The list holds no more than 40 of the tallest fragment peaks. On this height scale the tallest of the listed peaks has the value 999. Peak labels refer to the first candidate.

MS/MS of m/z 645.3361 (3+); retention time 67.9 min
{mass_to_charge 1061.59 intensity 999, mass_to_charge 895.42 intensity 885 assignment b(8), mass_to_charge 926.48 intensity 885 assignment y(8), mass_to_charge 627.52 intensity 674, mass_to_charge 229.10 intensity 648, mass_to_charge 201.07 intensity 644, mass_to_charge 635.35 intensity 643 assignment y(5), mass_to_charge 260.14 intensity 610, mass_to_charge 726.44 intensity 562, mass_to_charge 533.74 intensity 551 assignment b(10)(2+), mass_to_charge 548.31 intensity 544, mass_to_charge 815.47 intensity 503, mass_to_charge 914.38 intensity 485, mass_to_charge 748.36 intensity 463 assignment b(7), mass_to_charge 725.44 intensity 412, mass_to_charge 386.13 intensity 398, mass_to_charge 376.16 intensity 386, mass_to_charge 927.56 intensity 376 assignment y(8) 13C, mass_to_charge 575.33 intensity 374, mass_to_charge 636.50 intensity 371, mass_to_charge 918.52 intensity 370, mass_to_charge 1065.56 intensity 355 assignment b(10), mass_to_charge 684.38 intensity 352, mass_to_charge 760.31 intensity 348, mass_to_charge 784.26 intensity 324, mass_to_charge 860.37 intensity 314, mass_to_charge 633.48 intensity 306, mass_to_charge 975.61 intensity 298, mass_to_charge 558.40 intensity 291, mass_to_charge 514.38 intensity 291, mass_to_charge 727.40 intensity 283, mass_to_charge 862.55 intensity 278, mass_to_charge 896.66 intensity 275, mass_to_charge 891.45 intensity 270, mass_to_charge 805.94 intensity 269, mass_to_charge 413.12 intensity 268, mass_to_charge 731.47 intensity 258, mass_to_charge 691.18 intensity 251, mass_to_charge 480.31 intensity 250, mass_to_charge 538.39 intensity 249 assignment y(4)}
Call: RYLNSGGFIGYAPYISR (fairly high)
Calculated monoisotopic mass: 1932.9846 Da
Precursor mass error: +1.0 ppm
Share of listed intensity explained: 25%
Cleavages seen: 6 of 16
Protein match: Procollagen-lysine,2-oxoglutarate 5-dioxygenase 2 (Plod2, Q9R0B9)
Precursor neutral mass: 1932.986 Da
Order taken from the database: R1-G7, Y11-A12, Y14-R17

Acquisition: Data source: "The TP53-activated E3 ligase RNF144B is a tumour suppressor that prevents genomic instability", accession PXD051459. Sampled organism(s): Mus musculus. Sample details: material: oncogene-expressing (E1A, HRas G12V) mouse embryonic fibroblasts; genotype: control shRNA (Renilla); medium: DMEM with 10% FBS. Digestion of the proteins employed trypsin. Mass spectrometer: Orbitrap Eclipse. Fragmentation method: HCD. Fragments were measured at unit resolution, so match them within 0.5 m/z.